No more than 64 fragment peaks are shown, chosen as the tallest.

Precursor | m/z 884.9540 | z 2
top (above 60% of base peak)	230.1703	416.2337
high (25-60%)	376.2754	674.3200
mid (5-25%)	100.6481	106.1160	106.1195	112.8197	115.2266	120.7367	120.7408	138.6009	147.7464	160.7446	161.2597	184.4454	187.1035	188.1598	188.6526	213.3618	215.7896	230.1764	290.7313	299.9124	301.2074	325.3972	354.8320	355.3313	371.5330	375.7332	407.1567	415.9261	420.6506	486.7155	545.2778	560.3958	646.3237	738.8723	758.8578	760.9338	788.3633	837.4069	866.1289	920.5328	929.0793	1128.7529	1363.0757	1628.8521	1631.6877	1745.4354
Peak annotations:
mz,ion
376.2754,y1
560.3958,y3
301.2074,b1
416.2337,b2
545.2778,b3
674.3200,b4
788.3633,b5
646.3237,a4
407.1567,int. ENY
230.1703,tag ion
Plausible peptides: {"[+229.1629]-ADEENYEEAIK[+229.1629]": "almost certain"}
Mass error: +0.1 ppm
Bonds covered: 7 of 10
Source protein: Nedd8-activating enzyme E1 regulatory subunit (APP-BP1, Q9VTE9)
Species: Drosophila melanogaster
Residues whose order the peaks leave open: Y6-E8, A9-I10

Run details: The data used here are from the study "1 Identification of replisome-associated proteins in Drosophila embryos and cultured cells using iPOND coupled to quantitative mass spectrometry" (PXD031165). Species: Drosophila melanogaster. The sample: material: whole embryos; time: 3-5 h after egg laying (post-MZT); extract: iPOND streptavidin pull-down of EdU-labelled nascent chromatin; multiplexed conditions: EdU pulse and thymidine chase replicates. Peptides were produced with trypsin as the protease. Method used for fragmentation: HCD.